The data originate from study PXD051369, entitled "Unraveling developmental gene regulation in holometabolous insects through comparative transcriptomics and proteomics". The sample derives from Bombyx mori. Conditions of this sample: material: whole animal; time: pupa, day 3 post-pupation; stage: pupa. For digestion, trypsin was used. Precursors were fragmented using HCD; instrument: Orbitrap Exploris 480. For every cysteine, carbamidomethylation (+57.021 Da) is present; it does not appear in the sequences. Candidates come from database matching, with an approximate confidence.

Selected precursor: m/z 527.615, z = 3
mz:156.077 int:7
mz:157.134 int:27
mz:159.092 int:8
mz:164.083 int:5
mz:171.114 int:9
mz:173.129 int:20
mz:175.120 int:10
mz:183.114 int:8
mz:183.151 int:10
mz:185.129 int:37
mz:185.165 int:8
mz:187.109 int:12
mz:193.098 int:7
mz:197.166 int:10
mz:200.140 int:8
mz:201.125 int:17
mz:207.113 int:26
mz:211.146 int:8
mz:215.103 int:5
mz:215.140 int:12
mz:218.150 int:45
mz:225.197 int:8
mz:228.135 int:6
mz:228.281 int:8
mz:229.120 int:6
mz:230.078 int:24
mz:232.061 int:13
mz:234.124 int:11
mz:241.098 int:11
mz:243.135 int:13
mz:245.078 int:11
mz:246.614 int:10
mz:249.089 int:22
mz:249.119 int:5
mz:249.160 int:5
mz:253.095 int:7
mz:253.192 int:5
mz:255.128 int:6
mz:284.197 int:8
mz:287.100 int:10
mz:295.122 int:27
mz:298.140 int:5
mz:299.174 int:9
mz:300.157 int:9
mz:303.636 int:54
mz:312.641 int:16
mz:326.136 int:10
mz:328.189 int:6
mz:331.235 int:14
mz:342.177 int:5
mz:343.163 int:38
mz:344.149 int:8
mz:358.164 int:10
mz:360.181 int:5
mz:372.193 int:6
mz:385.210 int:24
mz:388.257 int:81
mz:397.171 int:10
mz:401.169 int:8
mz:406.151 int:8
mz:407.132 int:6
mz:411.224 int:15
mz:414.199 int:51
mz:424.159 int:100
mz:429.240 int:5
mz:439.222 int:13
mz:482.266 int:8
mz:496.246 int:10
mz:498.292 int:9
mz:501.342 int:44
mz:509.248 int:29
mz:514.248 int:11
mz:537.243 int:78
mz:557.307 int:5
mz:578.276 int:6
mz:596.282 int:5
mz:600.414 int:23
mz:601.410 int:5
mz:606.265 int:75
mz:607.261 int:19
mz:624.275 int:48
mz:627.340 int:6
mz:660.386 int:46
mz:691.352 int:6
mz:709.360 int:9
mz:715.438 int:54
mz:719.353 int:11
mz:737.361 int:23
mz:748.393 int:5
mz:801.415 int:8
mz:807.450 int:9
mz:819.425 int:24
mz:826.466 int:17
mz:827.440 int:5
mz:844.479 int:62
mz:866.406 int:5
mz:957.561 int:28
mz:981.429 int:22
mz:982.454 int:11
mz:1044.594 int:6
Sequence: HN[Deamidated]GNISLEDVIGIAK (95%)
Modified residues: deamidation on N2 | Elemental formula: C68H113N19O24 | Calculated mass: 1579.8206 Da | Matched intensity: 62% | Bond coverage: 11 of 14 | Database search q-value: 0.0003 | Residues whose order the peaks leave open: H1-N2, G3-N4, A14-K15
Fragment ions: y2 218.150 | y3 331.235 | y4 388.257 | y5 501.342 | y6 600.414 | y7 715.438 | y8 844.479 | y9 957.561 | y10 1044.594 | b2 253.095 | b4 424.159 | b5 537.243 | b6 624.275 | b6^2+ 312.641 | b7 737.361 | b8 866.406 | b9 981.429 | y2-H2O 200.140 | y2-NH3 201.125 | y8-H2O 826.466 | b4-H2O 406.151 | b4-NH3 407.132 | b6-H2O 606.265 | b6-H2O^2+ 303.636 | b7-H2O 719.353 | b7-H2O^2+ 360.181 | b14-NH3^2+ 709.360 | a5 509.248 | a6 596.282 | int IA-CO 157.134 | int IG 171.114 | int IA 185.129 | int DV-CO 187.109 | int DV 215.103 | int LE-CO 215.140 | int NI 228.135 | int LE 243.135 | int ED 245.078 | int IGI 284.197 | int N[Deamidated]GN 287.100 | int DVI 328.189 | int LED 358.164 | int DVIG 385.210